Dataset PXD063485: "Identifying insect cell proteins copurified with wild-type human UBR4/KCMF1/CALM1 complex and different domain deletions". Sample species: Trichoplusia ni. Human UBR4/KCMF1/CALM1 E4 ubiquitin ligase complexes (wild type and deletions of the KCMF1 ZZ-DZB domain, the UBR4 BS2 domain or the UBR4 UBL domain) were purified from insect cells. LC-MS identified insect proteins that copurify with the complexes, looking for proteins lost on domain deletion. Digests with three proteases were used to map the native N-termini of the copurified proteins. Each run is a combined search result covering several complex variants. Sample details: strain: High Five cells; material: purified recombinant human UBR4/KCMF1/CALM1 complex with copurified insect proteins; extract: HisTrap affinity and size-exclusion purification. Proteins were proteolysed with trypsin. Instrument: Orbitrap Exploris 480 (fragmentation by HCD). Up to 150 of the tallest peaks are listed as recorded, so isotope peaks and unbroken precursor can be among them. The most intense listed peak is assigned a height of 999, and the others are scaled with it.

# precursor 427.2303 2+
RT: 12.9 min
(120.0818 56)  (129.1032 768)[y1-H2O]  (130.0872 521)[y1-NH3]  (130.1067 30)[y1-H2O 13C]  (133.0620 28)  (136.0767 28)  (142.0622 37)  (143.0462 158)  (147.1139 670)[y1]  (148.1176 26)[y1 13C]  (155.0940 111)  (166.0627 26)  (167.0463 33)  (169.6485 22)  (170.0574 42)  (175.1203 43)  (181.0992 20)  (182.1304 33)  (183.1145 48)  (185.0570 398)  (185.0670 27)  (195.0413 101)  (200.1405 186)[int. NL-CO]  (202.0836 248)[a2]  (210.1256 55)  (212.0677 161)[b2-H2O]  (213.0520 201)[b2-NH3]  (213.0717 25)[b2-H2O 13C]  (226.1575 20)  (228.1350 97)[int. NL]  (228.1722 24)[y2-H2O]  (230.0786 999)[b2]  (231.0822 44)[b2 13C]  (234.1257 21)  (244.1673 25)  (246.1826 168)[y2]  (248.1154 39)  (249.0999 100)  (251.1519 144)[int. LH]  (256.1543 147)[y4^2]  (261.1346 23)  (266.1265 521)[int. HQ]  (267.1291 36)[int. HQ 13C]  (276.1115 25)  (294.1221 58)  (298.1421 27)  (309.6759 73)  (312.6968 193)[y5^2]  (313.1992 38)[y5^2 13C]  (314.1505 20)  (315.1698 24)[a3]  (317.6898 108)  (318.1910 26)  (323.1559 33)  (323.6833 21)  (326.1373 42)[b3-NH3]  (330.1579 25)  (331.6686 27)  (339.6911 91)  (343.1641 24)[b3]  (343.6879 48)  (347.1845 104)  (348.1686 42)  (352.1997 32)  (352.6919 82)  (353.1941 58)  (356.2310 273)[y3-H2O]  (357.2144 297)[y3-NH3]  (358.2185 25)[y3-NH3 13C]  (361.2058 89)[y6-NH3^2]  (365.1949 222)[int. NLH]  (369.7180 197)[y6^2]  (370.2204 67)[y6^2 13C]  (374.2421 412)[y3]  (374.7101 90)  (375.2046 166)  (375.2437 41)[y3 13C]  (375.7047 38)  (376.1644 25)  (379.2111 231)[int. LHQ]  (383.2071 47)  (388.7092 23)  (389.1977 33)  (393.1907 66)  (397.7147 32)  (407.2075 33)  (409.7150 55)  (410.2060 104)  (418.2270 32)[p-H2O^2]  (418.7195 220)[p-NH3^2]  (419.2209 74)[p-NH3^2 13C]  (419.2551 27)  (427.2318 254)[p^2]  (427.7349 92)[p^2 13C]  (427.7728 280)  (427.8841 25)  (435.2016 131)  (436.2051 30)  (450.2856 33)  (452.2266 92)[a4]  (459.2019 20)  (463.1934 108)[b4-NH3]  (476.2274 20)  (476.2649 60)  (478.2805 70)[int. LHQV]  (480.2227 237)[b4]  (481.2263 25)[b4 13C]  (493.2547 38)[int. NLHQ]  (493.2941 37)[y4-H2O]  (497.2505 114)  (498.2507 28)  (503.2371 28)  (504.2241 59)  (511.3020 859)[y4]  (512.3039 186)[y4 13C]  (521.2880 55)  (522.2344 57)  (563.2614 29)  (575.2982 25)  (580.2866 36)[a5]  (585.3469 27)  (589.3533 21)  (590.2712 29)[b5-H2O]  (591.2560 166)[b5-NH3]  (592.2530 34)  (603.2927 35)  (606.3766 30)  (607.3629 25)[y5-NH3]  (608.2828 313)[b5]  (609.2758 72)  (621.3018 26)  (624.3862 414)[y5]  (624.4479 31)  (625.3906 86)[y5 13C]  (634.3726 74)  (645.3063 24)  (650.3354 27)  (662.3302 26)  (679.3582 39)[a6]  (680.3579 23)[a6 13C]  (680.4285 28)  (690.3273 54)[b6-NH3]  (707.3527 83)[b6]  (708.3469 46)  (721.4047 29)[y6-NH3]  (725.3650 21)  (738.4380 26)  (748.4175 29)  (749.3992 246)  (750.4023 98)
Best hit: DNLHQVK (prob. 99%)
Molecular formula: C36H60N12O12
Precursor mass error: +0.8 ppm
Intensity explained: 68%
Bond coverage: 6 of 6
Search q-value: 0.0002
From protein: Protein ERGIC-53 (LOC113500159, A0A7E5W8Y5)
Position in protein: 433-439
Residues the ladder does not order: none